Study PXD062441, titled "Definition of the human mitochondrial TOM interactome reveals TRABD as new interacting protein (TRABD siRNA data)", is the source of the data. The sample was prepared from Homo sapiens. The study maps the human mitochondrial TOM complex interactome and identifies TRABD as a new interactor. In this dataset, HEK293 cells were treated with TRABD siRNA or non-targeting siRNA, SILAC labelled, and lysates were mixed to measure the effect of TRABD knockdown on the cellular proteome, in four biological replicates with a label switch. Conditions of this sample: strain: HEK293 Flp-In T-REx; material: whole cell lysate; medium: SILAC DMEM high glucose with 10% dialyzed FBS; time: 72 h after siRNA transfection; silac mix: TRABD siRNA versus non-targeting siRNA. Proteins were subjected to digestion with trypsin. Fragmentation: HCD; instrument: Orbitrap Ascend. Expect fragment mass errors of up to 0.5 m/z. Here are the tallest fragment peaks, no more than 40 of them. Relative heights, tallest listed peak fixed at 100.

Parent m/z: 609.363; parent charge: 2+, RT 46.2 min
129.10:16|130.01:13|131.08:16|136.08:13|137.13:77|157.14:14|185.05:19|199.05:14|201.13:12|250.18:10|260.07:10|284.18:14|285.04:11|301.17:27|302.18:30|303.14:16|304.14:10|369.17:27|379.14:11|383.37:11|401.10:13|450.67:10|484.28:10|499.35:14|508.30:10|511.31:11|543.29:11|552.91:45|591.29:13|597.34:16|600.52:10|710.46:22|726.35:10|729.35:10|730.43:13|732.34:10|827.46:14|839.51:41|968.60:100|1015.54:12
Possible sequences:
- LK(+8)EELIDAIR(+10) (prob. 0.99)
Theoretical neutral mass: 1216.7146 Da
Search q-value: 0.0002
Observed mass: 1216.711 Da
Peak identities:
| m/z | ion |
|---|---|
| 185.05 | y1 |
| 250.18 | b2 |
| 369.17 | y3 |
| 379.14 | b3 |
| 484.28 | y4 |
| 508.30 | b4 |
| 552.91 | y9++ |
| 597.34 | y5 |
| 600.52 | precursor-H2O++ |
| 710.46 | y6 |
| 839.51 | y7 |
| 968.60 | y8 |
| 1015.54 | b9-H2O |